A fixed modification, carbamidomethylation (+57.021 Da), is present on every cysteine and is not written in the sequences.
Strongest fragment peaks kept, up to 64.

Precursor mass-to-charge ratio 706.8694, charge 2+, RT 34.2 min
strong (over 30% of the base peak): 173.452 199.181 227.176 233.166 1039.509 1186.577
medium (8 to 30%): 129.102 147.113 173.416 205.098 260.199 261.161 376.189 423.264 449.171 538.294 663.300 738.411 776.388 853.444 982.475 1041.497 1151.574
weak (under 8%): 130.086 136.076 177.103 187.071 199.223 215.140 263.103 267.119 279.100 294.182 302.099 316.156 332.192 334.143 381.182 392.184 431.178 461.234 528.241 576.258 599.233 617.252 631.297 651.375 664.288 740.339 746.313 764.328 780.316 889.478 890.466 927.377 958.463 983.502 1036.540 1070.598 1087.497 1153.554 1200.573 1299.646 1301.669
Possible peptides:
* ILFGEDSLDYLK [confident, 99%]
Elemental formula: C66H101N13O21
Theoretical neutral mass: 1411.7235 Da
Precursor error: +0.5 ppm
Explained intensity: 60%
Bonds covered: 11 of 11
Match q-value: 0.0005
Protein: Alcohol dehydrogenase, iron-dependent (adh, D5REA9)
Organism: Fusobacterium nucleatum
Measured neutral mass: 1411.724 Da
Order not fixed by the main ion series: none
Interpreted peaks: 129.102 is y1-H2O | 130.086 is y1-NH3 | 136.076 is immonium Y | 147.113 is y1 | 177.103 is int. FG-CO | 187.071 is int. GE | 199.181 is a2 | 205.098 is int. FG | 227.176 is b2 | 260.199 is y2 | 279.100 is int. DY | 302.099 is int. GED | 334.143 is int. FGE | 392.184 is int. LDY | 423.264 is y3 | 431.178 is int. DSLD | 449.171 is int. FGED | 538.294 is y4 | 651.375 is y5 | 738.411 is y6 | 853.444 is y7 | 982.475 is y8 | 1039.509 is y9 | 1153.554 is b10 | 1186.577 is y10 | 1299.646 is y11
Likely also present: FIDFLISDEGQK, 2+, precursor 706.36. Ions: 261.161 is b2 | 376.189 is b3 | 663.300 is y6 | 776.388 is y7 | 1036.540 is y9 | 1151.574 is y10

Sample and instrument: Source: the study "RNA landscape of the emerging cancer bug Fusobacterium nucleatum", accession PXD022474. This one is from Fusobacterium nucleatum subsp. nucleatum ATCC 23726. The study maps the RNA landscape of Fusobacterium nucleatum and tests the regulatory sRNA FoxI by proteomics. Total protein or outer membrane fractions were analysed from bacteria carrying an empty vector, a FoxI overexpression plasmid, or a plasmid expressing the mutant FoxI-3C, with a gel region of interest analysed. The sample: strain: ATCC 23726. Proteins were proteolysed with trypsin. Instrument: Orbitrap Fusion (fragmentation by HCD).